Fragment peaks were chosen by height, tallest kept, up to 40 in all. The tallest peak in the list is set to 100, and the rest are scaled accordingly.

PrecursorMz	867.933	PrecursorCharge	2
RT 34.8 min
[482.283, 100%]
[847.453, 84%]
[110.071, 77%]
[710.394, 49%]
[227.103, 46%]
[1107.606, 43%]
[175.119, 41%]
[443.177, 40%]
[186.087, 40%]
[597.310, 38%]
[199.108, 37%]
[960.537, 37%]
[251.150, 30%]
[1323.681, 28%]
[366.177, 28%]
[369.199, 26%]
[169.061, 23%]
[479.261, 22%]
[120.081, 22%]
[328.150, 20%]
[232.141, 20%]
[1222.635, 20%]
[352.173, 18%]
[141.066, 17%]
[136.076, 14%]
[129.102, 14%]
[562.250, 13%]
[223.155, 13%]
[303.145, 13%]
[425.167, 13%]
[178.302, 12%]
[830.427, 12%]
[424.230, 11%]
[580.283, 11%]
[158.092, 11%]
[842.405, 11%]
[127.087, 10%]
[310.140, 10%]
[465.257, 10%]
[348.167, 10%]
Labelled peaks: y1 +R at 175.12, y2 +G at 232.14, y3 +H at 369.20, y4 +I at 482.28, y5 +D at 597.31, y6 +L at 710.39, y7 +H at 847.45, y7 2+ at 424.23, y8 +L at 960.54, y9 +F at 1107.61, y10 +D at 1222.64, y11 +T at 1323.68, b2 +AN at 186.09, y3-NH3 at 352.17, y4-NH3 at 465.26, y5-NH3 at 580.28, y7-NH3 at 830.43, b2-NH3 at 169.06, a2 at 158.09, int. PE-CO at 199.11, int. LH-CO at 223.16, int. PE at 227.10, int. LH at 251.15, int. PET-H2O at 310.14, int. PET at 328.15, int. HLD at 366.18, int. PETD at 443.18, int. LHLD at 479.26, immonium H at 110.07, immonium F at 120.08
Proposed sequence: ANPETDFLHLDIHGR, probability 99%
Chemical formula: C76H115N23O24 | Intensity explained: 88% | Bonds covered: 12 of 14 | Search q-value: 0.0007 | Order taken from the database: A1-N2, P3-E4

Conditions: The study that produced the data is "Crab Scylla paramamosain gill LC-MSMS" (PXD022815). organism=Scylla paramamosain. The peptides come from proteins digested with trypsin. Spectra from Orbitrap Fusion Lumos, fragmentation method HCD.